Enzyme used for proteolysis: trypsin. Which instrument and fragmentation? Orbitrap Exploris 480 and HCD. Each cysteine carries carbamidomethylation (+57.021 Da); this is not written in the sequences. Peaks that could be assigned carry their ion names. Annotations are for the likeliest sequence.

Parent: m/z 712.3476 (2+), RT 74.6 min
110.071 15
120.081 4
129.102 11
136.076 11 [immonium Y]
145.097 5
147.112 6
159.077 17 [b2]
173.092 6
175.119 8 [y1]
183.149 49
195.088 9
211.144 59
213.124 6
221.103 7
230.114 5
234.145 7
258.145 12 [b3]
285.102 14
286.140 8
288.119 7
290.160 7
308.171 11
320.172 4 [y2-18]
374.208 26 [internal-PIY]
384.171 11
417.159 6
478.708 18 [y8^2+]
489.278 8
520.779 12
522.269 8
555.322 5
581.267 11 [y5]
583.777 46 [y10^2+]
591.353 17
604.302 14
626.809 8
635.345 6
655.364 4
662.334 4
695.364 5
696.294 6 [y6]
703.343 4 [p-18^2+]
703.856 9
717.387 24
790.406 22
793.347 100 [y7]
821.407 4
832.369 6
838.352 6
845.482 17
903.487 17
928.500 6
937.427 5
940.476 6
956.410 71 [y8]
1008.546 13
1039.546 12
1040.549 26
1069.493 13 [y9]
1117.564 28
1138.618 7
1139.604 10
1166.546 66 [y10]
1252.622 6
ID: TGVPIYPDEGGYR, confident
PTMs: none
Monoisotopic mass: 1422.6779 Da
Error: +1.9 ppm
Bond coverage: 8 of 12
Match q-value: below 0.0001
Observed mass: 1422.681 Da
Order taken from the database: T1-G2, E9-Y12
Likely interfering peptide: DGLVHISQLASER, charge 2, m/z 712.88; its peaks: b3 = 286.140 | b5 = 522.269 | y7 = 790.406 | y8 = 903.487 | y9 = 1040.549